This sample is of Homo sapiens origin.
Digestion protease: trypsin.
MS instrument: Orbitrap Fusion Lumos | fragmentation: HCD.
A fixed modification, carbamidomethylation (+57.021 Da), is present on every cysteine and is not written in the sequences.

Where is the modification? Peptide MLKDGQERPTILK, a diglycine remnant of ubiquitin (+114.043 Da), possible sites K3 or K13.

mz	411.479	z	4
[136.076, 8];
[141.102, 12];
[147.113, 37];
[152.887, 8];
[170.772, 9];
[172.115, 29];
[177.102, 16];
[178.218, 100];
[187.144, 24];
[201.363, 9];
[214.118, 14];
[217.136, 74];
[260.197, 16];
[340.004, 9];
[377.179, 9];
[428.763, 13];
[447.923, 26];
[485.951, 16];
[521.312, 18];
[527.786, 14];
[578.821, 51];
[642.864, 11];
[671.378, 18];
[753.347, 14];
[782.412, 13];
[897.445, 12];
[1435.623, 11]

Modification at K3 explains y1 at 147.113, y3^2+ at 187.144 and y10^2+ at 578.821; modification at K13 does not. The peptide is MLK(gg)DGQERPTILK, with the modification on K3.

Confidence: 0.99
Assigned peaks:
a2: 217.136
y10^2+: 578.821
y1: 147.113
y3^2+: 187.144
y9^2+: 521.312
y2: 260.197
y7^2+: 428.763